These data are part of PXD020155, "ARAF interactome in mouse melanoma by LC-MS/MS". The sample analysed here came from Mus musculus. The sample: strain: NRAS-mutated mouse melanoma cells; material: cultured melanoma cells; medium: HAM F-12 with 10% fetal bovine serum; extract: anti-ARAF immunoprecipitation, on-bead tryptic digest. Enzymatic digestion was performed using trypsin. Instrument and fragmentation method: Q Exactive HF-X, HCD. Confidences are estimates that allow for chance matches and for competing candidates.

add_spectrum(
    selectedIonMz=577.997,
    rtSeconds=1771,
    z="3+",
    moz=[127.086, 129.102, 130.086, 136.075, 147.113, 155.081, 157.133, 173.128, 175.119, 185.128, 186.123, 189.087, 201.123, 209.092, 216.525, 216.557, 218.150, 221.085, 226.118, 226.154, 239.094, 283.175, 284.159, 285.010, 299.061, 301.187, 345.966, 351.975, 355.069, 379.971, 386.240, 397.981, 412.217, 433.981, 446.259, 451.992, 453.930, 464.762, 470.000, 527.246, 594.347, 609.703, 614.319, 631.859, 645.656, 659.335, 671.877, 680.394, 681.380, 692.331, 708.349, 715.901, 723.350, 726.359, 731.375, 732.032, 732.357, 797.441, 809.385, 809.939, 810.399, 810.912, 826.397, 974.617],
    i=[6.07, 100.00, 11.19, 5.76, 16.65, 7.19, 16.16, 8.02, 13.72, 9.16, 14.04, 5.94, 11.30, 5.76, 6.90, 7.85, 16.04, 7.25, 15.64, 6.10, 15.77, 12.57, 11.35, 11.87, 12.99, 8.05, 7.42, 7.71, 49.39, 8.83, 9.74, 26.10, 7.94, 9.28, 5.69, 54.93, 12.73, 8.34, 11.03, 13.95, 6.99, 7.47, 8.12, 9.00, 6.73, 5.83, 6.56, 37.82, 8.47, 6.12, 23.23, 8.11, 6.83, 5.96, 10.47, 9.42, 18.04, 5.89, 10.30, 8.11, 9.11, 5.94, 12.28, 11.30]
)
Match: LSTAPSNSPILKHPAAK
Conf.: 0.99
Monoisotopic mass: 1730.9679 Da; Protein: Angiomotin-like protein 1 (Amotl1, Q9D4H4); Order not shown by the fragments: S6-S8, P9-H13, P14-A15
Peak annotations: y1+ 147.113 | y2+ 218.150 | y4+ 386.240 | y9+ 974.617 | y12++ 631.859 | y13++ 680.394 | y14++ 715.901 | y16++ 809.939 | b2+ 201.123 | y1-H2O+ 129.102 | y1-NH3+ 130.086 | y13-NH3++ 671.877 | b3-H2O+ 284.159 | a2+ 173.128